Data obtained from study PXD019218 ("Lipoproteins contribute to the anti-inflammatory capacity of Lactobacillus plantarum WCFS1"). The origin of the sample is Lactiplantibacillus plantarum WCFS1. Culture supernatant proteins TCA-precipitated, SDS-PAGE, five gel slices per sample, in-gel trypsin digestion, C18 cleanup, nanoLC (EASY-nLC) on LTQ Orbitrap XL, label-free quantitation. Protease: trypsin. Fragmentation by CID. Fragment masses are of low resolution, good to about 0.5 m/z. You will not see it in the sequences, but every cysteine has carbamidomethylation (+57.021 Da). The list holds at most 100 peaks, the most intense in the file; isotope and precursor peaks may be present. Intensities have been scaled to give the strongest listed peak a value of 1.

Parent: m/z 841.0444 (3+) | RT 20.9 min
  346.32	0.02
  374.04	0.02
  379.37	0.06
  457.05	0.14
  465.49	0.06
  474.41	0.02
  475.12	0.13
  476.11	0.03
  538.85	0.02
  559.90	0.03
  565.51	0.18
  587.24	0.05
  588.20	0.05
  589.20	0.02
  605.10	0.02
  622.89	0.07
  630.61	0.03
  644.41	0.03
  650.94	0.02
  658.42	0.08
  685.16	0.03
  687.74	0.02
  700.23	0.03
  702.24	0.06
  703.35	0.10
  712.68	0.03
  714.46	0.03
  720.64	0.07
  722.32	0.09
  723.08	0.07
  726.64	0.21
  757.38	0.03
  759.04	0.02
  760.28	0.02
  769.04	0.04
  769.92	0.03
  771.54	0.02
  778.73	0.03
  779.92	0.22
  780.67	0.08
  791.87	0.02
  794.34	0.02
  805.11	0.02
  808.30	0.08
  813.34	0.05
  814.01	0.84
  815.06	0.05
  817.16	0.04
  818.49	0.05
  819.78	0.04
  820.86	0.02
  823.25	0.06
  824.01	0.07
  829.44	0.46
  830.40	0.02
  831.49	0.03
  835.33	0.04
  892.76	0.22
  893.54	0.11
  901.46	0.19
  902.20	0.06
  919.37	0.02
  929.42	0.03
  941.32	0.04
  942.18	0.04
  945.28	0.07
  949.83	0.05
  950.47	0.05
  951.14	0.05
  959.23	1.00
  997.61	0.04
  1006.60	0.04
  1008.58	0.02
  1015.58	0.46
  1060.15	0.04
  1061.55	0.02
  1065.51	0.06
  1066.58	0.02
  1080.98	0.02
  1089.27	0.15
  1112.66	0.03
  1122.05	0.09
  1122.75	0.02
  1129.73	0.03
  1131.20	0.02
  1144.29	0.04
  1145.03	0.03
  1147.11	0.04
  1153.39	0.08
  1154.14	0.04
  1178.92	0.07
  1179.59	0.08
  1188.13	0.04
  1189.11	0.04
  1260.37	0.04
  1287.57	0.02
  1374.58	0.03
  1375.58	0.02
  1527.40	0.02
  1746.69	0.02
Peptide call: QSEM(+15.99)LDQDDQADAEGDRLNLNK (99%)
Precursor mass error: +3.1 ppm | Share of listed intensity explained: 45% | Backbone bonds with an ion: 12 of 21 | Organism: Lactiplantibacillus plantarum | Observed mass: 2520.111 Da
Labelled peaks: 475.12 b4-NH3 | 476.11 b4-NH3 iso1 | 565.51 y10++ | 587.24 b5-H2O | 588.20 b5-NH3 | 589.20 b5-NH3 iso1 | 622.89 y11++ | 658.42 y12++ | 702.24 b6-H2O | 703.35 b6-NH3 | 722.32 y13++ | 726.64 y19+++ | 757.38 y6 | 779.92 y14++ | 892.76 y16-H2O++ or y16-NH3++ | 901.46 y16++ | 929.42 y8 | 959.23 y17++ | 1015.58 y18++ | 1089.27 y19++ | 1122.05 b20-H2O++ | 1129.73 y10 | 1131.20 b20++ | 1746.69 b16-H2O